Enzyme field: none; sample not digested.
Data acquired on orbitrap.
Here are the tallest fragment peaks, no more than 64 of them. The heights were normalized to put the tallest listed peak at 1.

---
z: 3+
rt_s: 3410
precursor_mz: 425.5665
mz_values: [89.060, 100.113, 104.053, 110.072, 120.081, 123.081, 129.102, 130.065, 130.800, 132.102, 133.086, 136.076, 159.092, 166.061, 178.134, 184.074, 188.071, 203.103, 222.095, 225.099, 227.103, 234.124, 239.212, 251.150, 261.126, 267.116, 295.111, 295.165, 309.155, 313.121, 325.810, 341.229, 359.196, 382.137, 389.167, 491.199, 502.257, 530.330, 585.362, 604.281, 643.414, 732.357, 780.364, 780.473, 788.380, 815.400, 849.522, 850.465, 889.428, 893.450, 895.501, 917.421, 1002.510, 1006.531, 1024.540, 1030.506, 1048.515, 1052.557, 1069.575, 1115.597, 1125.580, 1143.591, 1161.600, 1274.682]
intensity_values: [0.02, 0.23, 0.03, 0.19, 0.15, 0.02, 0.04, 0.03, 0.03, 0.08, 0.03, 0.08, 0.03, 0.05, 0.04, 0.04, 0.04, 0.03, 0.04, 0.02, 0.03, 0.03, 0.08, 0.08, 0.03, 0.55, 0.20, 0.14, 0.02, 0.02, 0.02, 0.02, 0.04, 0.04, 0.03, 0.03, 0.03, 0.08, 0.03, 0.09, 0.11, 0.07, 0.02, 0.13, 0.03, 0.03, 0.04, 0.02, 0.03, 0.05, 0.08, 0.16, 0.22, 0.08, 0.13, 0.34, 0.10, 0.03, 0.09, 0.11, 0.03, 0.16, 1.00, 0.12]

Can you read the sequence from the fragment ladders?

The precursor is at m/z 425.5665, its charge is 3+, and its neutral mass is 1273.678 Da.

Series: y; read from: C-terminus; start: water plus a proton (19.018):
y1 132.102: +113.084 = L/I
y(n) 530.330: +398.228 = a gap, left open
y(n) 643.414: +113.084 = L/I
y(n) 780.473: +137.059 = H
y(n) 895.501: +115.028 = D
y(n) 1024.540: +129.039 = E
y(n) 1161.600: +137.060 = H
Difference between MH+ and the last y ion: 113.08 = L/I

Reading from the N-terminal end, the b series starts at a proton (1.007):
b2 251.150: +250.143 = a gap, perhaps H + L/I
b(n) 1030.506: +779.356 = a gap, left open
b(n) 1143.591: +113.085 = L/I
Step from the final b ion to the whole peptide (MH+ - H2O): 113.08 = L/I

From b 1030.506, y 530.330 and the neutral mass: 285.14 = a gap, perhaps E + R, or V + W

So far the sequence reads LHEDHL<gap 285.14>LL, with masses in place of the unread parts. Leu and Ile weigh the same, so both are written L.

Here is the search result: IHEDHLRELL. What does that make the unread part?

285.14 Da is RE, whose residues add up to 285.144.
Total: 1273.678 Da calculated, 1273.678 Da from the precursor.

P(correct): 0.99
What each peak is:
| m/z | ion |
|---|---|
| 110.072 | imm(H) |
| 132.102 | y1 |
| 251.150 | b2 |
| 382.137 | HED internal |
| 530.330 | y4 |
| 643.414 | y5 |
| 780.473 | y6 |
| 895.501 | y7 |
| 1002.510 | a8 |
| 1006.531 | y8-H2O |
| 1024.540 | y8 |
| 1030.506 | b8 |
| 1115.597 | a9 |
| 1125.580 | b9-H2O |
| 1143.591 | b9 |
| 1161.600 | y9 |
| 1274.682 | precursor |